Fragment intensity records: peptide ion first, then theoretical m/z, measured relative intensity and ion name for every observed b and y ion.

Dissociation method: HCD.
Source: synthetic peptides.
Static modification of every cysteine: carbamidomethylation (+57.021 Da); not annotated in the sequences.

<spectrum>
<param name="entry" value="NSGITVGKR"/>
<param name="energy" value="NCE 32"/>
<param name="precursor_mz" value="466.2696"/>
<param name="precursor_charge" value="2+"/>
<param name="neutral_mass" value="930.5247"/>
<masses>175.119 202.082 259.104 280.679 303.214 337.221 360.235 365.732 372.188 409.248 459.304 560.352 673.436 730.457 817.489</masses>
<heights>19 47 34 7 2 3 27 12 4 26 20 100 20 69 17</heights>
<ann>"y1" "b2" "b3" "y5^2+" "y2" "y6^2+" "y3" "y7^2+" "b4" "y8^2+" "y4" "y5" "y6" "y7" "y8"</ann>
</spectrum>

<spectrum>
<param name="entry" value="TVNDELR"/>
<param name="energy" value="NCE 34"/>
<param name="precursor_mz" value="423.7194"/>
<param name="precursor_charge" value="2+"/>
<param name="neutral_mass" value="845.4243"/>
<masses>175.119 201.123 288.203 417.246 532.273 646.315 745.384</masses>
<heights>39 18 15 29 12 100 5</heights>
<ann>"y1" "b2" "y2" "y3" "y4" "y5" "y6"</ann>
</spectrum>

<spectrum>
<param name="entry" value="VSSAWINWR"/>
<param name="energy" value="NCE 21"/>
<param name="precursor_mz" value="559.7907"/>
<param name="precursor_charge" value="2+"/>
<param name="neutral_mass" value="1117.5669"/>
<masses>175.119 187.108 274.140 345.177 361.198 387.706 423.224 466.741 475.241 510.257 531.256 588.325 644.340 758.383 774.405 845.442 932.474 944.462 1019.506</masses>
<heights>6 49 7 20 11 16 2 31 48 15 22 77 12 4 100 31 88 2 36</heights>
<ann>"y1" "b2" "b3" "b4" "y2" "y5^2+" "y6^2+" "y7^2+" "y3" "y8^2+" "b5" "y4" "b6" "b7" "y5" "y6" "y7" "b8" "y8"</ann>
</spectrum>

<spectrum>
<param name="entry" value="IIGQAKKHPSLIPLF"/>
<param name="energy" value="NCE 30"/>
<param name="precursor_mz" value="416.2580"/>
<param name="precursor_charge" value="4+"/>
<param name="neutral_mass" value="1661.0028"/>
<masses>166.086 227.175 279.170 284.197 354.214 391.908 412.255 429.603 460.278 462.271 483.293 487.301 530.817 587.359 643.901 692.427 739.482 876.541 1060.626 1173.710</masses>
<heights>100 18 4 2 1 8 3 5 5 2 2 1 62 78 88 2 1 5 16 1</heights>
<ann>"y1" "b2" "y2" "b3" "b10^3+" "b11^3+" "b4" "b12^3+" "y12^3+" "y8^2+" "b5" "b9^2+" "b10^2+" "b11^2+" "b12^2+" "b13^2+" "b7" "b8" "b10" "b11"</ann>
</spectrum>